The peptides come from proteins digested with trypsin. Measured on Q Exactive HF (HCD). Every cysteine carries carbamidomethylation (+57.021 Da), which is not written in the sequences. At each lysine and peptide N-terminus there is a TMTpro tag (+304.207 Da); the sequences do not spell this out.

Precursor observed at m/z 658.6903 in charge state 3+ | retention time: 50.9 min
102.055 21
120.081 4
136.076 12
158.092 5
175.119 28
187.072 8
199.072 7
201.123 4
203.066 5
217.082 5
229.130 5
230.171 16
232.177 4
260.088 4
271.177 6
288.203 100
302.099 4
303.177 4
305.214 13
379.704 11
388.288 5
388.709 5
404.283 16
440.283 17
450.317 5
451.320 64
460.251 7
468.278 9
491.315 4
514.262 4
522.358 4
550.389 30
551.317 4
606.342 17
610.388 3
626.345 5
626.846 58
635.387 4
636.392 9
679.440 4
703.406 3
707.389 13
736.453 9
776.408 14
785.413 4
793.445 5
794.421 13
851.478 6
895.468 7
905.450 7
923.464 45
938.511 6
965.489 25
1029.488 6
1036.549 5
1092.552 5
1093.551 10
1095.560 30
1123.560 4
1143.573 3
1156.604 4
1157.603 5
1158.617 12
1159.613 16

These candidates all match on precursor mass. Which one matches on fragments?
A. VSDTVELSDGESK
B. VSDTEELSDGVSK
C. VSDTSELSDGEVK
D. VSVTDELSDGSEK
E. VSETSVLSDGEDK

C: VSDTSELSDGEVK. Looking at matched b and y ions, we get 5 for A, 6 for B, 12 for C, 3 for D and 3 for E.

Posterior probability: 99%
Interpreted peaks: y1 = 451.320, y2 = 550.389, y4 = 736.453, y5 = 851.478, y6 = 938.511, b1 = 404.283, b2 = 491.315, b3 = 606.342, b4 = 707.389, b5 = 794.421, b6 = 923.464, b7 = 1036.549, b5-H2O = 776.408, b6-H2O = 905.450, a6 = 895.468, internal SDG = 260.088, internal DGE = 302.099, imm. E = 102.055, intact tag = 305.214